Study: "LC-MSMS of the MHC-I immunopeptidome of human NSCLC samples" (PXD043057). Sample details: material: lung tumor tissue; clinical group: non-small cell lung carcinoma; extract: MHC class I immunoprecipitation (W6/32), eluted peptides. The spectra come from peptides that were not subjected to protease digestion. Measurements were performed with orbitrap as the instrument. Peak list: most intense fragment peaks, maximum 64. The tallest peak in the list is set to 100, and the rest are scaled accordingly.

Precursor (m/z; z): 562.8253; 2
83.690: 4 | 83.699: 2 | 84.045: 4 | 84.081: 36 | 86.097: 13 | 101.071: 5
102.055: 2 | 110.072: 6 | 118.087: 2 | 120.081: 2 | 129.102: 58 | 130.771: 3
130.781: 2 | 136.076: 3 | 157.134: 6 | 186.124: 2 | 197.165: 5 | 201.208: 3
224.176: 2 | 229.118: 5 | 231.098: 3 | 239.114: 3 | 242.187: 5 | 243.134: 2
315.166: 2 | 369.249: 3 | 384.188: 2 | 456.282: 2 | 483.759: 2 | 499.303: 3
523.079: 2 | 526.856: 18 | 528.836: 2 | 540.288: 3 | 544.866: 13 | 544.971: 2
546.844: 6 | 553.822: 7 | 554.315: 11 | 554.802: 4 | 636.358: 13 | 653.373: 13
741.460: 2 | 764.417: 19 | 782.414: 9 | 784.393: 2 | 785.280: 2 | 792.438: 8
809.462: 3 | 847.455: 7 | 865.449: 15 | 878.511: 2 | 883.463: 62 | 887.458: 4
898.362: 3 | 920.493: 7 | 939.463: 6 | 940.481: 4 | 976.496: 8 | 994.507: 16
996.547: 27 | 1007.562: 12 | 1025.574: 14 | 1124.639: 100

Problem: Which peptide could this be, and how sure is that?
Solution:
* KLTEIRHEV (prob. 0.99)

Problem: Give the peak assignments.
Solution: 1124.64 [precursor]; 883.46 [y7]; 84.08 [imm. K-17]; 996.55 [y8]; 865.45 [y7-18]; 86.10 [imm. L/I]; 653.37 [y5]; 1007.56 [b8]; 554.32 [precursor-17^2]; 782.41 [y6]; 553.82 [precursor-18^2]; 110.07 [imm. H]; 242.19 [b2]; 229.12 [y2-18]; 84.05 [imm. E-18]; 540.29 [y4]; 224.18 [b2-18]; 384.19 [y3]; 118.09 [y1]; 741.46 [b6]; 102.06 [imm. E]

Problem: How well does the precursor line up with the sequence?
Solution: The calculated value is m/z 562.8248, and the resulting error is +1.0 ppm.

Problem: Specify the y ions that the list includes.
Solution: y1, y3, y4, y5, y6, y7 and y8.

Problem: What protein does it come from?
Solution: Zinc finger MYM-type protein 2 (ZMYM2, Q9UBW7), residues 430 to 438.